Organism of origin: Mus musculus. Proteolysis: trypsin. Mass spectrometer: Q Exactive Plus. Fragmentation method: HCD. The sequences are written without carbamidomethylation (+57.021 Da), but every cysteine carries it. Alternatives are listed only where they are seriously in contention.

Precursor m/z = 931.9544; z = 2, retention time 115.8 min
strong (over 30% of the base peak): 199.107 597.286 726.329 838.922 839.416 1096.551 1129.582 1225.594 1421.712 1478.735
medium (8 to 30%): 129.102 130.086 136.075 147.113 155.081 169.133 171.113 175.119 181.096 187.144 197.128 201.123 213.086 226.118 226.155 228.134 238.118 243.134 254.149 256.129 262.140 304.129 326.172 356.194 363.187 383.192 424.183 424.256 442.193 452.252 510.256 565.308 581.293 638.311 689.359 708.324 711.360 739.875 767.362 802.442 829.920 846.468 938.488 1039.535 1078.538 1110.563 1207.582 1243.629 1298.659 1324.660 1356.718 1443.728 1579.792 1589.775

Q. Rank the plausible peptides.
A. ADPTGPVEGTVIESFTDK, secure

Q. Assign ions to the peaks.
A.
147.113 → y1
262.140 → y2
363.187 → y3
510.256 → y4
597.286 → y5
726.329 → y6
839.416 → y7
938.488 → y8
1039.535 → y9
1096.551 → y10
1225.594 → y11
1324.660 → y12
1421.712 → y13
711.360 → y13^2+
1478.735 → y14
739.875 → y14^2+
1579.792 → y15
838.922 → y16^2+
442.193 → b5
638.311 → b7
767.362 → b8
129.102 → y1-18
130.086 → y1-17
708.324 → y6-18
1078.538 → y10-18
1207.582 → y11-18
829.920 → y16-18^2+
424.183 → b5-18
256.129 → a3
155.081 → int GP
169.133 → int PV-28
171.113 → int PT-28
181.096 → int PT-18
197.128 → int PV
199.107 → int PT
201.123 → int TV
213.086 → int DP
243.134 → int IE
254.149 → int GPV
326.172 → int PVE
383.192 → int GPVE
452.252 → int PTGPV
581.293 → int PTGPVE

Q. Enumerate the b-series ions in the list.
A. b5, b7 and b8.

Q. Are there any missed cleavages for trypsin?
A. The peptide contains none.